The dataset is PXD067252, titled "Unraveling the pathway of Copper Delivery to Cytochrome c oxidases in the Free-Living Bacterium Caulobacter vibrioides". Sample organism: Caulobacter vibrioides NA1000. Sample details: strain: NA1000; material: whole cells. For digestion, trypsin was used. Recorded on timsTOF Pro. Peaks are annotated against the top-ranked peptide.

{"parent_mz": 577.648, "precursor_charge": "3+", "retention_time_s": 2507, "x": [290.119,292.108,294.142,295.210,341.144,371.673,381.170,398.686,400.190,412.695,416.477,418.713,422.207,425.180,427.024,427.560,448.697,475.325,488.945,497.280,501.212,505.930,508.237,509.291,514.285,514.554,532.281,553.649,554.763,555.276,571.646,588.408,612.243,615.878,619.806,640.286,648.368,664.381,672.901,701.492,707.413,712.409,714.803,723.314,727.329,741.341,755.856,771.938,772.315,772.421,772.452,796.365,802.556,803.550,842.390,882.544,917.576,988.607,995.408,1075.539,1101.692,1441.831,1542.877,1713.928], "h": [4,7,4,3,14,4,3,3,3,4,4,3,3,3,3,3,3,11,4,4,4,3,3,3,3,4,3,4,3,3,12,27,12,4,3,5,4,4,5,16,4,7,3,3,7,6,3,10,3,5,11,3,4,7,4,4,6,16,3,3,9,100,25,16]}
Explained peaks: y4 at 475.33, y5 +I at 588.41, y6 +L at 701.49, y8 +DT at 917.58, y9 +A at 988.61, y10 +L at 1101.69, y12++ +DQ at 672.90, y13 +P at 1441.83, y14 +T at 1542.88, y14++ at 771.94, b3 +GMT at 290.12, y12-NH3++ at 664.38, y13-H2O++ at 712.41, b6-H2O at 612.24, b8-H2O at 796.37, precursor-H2O+++ at 571.65, int(PDQ) at 341.14
Shortlist:
  GMTPDQLADTLISLKK: 0.99
Chemical formula: C75H131N19O25S
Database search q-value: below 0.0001
Observed mass: 1729.922 Da
Residues whose order the peaks leave open: G1-M2, D5-Q6, D9-T10, S13-K16